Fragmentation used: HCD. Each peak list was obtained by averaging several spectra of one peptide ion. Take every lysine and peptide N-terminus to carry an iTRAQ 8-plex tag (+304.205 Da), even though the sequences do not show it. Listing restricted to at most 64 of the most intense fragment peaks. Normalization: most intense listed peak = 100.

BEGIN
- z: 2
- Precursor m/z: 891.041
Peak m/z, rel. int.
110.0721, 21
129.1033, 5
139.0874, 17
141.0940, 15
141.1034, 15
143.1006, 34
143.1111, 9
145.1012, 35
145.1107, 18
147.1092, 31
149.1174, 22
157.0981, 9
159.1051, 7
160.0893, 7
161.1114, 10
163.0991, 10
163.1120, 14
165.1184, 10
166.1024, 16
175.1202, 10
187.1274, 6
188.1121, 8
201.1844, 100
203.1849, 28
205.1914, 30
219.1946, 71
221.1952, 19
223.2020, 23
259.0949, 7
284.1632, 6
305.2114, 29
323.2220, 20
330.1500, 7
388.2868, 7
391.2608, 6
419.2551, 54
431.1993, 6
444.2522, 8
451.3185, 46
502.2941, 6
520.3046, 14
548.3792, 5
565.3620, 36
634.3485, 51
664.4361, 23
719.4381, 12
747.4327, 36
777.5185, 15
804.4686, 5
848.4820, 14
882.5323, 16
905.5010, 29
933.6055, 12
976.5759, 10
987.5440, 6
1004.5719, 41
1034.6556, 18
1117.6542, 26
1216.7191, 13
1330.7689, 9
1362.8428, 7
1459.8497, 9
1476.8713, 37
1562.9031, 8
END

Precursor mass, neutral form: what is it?
Evaluating 2 × (m/z − 1.00728) gives 1780.067 Da.

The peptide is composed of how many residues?
11 residues.

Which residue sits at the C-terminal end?
Lysine (K).

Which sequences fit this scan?
NTNITGVIVNK - firm, 99%

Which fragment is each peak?
b1+ (419.2551); b3+ (634.3485); y1+ (451.3185); b7+ (1004.5719); b4+ (747.4327); y2+ (565.3620); whole tag (305.2114); b6+ (905.5010); b8+ (1117.6542); y3+ (664.4361); y7+ (1034.6556); parent-NH3++ (882.5323); y4+ (777.5185); b2+ (520.3046); b5+ (848.4820); b9+ (1216.7191); y6+ (933.6055); a4+ (719.4381); a7+ (976.5759); b10+ (1330.7689); y10+ (1362.8428); b2-H2O+ (502.2941); b7-NH3+ (987.5440); a1+ (391.2608)

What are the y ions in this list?
y1, y2, y3, y4, y6, y7 and y10.

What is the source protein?
Phosphate acetyltransferase (pta, P0A9M8), residues 164 to 174.